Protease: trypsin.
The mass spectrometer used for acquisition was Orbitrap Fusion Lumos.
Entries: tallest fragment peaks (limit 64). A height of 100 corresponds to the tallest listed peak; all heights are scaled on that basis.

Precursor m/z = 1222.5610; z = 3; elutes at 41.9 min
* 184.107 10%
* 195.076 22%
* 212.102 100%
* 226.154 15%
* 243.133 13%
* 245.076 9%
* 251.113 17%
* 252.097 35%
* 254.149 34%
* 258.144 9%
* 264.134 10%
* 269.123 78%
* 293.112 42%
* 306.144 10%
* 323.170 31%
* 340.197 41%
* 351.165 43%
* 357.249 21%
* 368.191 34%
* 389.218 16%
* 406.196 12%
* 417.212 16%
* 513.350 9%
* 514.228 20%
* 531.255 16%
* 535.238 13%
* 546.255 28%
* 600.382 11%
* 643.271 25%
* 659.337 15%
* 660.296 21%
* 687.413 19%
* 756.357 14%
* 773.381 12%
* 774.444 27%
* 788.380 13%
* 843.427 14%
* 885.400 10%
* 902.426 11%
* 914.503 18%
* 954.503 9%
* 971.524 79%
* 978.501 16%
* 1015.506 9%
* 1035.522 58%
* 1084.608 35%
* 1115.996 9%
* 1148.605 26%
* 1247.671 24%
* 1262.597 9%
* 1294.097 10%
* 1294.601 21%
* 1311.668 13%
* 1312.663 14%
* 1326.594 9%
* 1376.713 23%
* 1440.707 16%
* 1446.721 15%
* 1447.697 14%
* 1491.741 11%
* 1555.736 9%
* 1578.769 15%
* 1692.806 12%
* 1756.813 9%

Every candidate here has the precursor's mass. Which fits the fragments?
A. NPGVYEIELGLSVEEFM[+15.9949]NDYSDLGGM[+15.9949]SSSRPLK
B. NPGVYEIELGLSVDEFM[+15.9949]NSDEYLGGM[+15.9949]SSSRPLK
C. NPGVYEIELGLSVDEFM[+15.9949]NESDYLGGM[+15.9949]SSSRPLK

B
Series b and y, matched ions: 16 for A, 20 for B and 18 for C.

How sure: 99%
Assigned peaks:
m/z 357.249: y3
m/z 513.350: y4
m/z 600.382: y5
m/z 687.413: y6
m/z 774.444: y7
m/z 978.501: y9
m/z 1035.522: y10
m/z 1148.605: y11
m/z 1311.668: y12
m/z 1440.707: y13
m/z 1555.736: y14
m/z 1756.813: y16
m/z 212.102: b2
m/z 269.123: b3
m/z 368.191: b4
m/z 531.255: b5
m/z 660.296: b6
m/z 773.381: b7
m/z 902.426: b8
m/z 1015.506: b9
m/z 914.503: y9-CH4SO
m/z 971.524: y10-CH4SO
m/z 1084.608: y11-CH4SO
m/z 1247.671: y12-CH4SO
m/z 1376.713: y13-CH4SO
m/z 1491.741: y14-CH4SO
m/z 1578.769: y15-CH4SO
m/z 1692.806: y16-CH4SO
m/z 195.076: b2-NH3
m/z 251.113: b3-H2O
m/z 252.097: b3-NH3
m/z 351.165: b4-NH3
m/z 514.228: b5-NH3
m/z 643.271: b6-NH3
m/z 756.357: b7-NH3
m/z 885.400: b8-NH3
m/z 184.107: a2
m/z 340.197: a4
m/z 243.133: EI internal
m/z 245.076: DE internal
m/z 254.149: PGV internal
m/z 258.144: GLS internal
m/z 293.112: YE internal
m/z 406.196: YEI internal
m/z 417.212: PGVY internal
m/z 535.238: YEIE internal
m/z 546.255: PGVYE internal
m/z 659.337: PGVYEI internal
m/z 1312.663: y12 13C